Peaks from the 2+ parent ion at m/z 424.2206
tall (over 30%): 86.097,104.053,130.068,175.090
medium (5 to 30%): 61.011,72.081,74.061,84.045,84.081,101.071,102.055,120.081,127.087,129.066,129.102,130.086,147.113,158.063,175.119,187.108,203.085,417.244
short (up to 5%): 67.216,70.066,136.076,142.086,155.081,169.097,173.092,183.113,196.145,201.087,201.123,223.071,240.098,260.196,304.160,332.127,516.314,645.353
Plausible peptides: {"MAEVLER": "secure"}
Modifications: none | Mass error: -0.3 ppm | Share of listed intensity explained: 55% | Cleavages seen: 5 of 6 | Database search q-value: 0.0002 | From protein: Acyl carrier protein (acpP, A0A0B6AXG9) | Observed mass: 846.427 Da | Order not shown by the fragments: M1-A2
Interpreted peaks:
imm(V) 72.081
imm(E-H2O) 84.045
imm(L/I) 86.097
imm(E) 102.055
imm(M) 104.053
AE-CO internal 173.092
a2 175.090
y1 175.119
AE internal 201.087
b2 203.085
y2 304.160
b3 332.127
y3 417.244
y4 516.314
y5 645.353

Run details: Source species: Priestia megaterium NBRC 15308 = ATCC 14581. Sample details: strain: NBRC 15308 (ATCC 14581). Protein digestion was performed with trypsin. Measured on Q Exactive.